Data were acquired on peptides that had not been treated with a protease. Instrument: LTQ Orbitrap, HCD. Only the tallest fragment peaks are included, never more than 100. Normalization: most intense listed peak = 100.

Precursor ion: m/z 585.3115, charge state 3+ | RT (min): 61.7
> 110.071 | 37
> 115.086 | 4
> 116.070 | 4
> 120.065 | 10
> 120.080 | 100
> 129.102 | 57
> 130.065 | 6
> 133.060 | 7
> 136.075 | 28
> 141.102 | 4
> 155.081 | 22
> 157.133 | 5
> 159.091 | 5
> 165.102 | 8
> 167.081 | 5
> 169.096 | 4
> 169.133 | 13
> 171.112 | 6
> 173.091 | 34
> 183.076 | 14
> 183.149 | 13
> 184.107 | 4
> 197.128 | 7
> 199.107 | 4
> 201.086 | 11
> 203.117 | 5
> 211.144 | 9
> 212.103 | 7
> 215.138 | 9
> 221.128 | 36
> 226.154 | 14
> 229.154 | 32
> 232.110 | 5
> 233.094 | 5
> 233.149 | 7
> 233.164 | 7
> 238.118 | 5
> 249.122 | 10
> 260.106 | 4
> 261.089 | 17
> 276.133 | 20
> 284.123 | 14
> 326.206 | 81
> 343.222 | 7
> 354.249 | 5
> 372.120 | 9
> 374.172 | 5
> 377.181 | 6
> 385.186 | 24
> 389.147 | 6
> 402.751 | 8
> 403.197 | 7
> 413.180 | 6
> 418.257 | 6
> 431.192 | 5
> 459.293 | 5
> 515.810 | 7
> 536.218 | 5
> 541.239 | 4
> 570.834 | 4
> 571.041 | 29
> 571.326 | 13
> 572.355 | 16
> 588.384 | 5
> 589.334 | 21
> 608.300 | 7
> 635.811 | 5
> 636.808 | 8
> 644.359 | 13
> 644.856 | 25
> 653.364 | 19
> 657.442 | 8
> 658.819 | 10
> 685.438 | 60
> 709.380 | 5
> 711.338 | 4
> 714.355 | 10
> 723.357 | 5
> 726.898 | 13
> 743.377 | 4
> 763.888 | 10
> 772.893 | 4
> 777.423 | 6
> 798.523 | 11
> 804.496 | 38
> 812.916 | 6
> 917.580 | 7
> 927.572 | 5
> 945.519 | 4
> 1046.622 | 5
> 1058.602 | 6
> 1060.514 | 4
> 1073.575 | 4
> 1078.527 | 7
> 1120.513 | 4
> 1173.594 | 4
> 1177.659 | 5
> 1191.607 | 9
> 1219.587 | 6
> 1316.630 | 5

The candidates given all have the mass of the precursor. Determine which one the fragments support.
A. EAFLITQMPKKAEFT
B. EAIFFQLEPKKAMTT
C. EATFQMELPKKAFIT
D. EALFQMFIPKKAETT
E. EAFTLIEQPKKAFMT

(C)

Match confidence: high
Assignments:
120.065  y1
233.149  y2
804.496  y7
402.751  y7(2+)
917.580  y8
459.293  y8(2+)
1046.622  y9
1177.659  y10
589.334  y10(2+)
653.364  y11(2+)
726.898  y12(2+)
777.423  y13(2+)
201.086  b2
215.138  y2-H2O
644.359  y11-H2O(2+)
644.856  y11-NH3(2+)
183.076  b2-H2O
284.123  b3-H2O
431.192  b4-H2O
173.091  a2
354.249  int. PKK
374.172  int. MEL
377.181  int. TFQ
389.147  int. QME
536.218  int. FQME
572.355  int. PKKAF
685.438  int. PKKAFI
120.080  imm. F